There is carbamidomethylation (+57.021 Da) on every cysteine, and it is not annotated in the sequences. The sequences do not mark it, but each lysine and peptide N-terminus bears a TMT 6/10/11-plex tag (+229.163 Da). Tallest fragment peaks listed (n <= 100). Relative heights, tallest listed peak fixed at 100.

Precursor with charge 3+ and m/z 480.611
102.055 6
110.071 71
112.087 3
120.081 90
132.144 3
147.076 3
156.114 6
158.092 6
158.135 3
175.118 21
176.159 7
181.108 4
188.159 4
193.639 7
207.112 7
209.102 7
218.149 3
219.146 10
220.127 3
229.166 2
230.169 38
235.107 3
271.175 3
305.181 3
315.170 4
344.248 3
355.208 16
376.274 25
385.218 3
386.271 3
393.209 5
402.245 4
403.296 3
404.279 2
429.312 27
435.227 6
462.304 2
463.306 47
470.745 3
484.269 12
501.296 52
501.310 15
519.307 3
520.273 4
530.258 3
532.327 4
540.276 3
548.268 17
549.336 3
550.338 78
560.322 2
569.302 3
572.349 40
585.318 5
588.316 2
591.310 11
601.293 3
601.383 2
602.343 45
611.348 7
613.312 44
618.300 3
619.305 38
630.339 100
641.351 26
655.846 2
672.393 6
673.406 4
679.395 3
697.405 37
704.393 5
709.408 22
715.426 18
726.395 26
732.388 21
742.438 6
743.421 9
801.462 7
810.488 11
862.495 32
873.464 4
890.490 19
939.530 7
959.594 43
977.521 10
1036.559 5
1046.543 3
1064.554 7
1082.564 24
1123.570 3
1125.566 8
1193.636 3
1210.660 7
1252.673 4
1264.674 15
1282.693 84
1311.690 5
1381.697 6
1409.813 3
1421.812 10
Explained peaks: y(1) = 376.274; y(2) = 463.306; y(3) = 550.338; y(4) = 697.405; y(5) = 810.488; y(6) = 939.530; b(1) = 386.271; b(1)²⁺ = 193.639; b(2) = 501.296; b(3) = 630.339; b(4) = 743.421; b(5) = 890.490; b(6) = 977.521; b(7) = 1064.554; y(3)-H2O = 532.327; y(4)-H2O = 679.395; b(2)-NH3 = 484.269; b(3)-NH3 = 613.312; b(4)-NH3 = 726.395; b(5)-NH3 = 873.464; b(7)-H2O = 1046.543; a(3) = 602.343; a(4) = 715.426; a(5) = 862.495; a(7) = 1036.559; int(FS-CO) = 207.112; int(FS) = 235.107; immonium E = 102.055; immonium R-NH3 = 112.087; immonium F = 120.081; tag ion = 230.169
Likeliest peptide: RDEIFSSK
Estimated confidence: 90%
Modified residues: only the fixed ones
Cleavages seen: 7 of 7
From protein: Uncharacterized protein (NEMVEDRAFT_v1g211132, A7SER3)
Residues: 114-121
Order taken from the database: none

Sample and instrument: This one is from Nematostella vectensis. Sample conditions: material: decellularized mesoglea (extracellular matrix). Protein digestion was performed with trypsin. Note that the instrument was Q Exactive.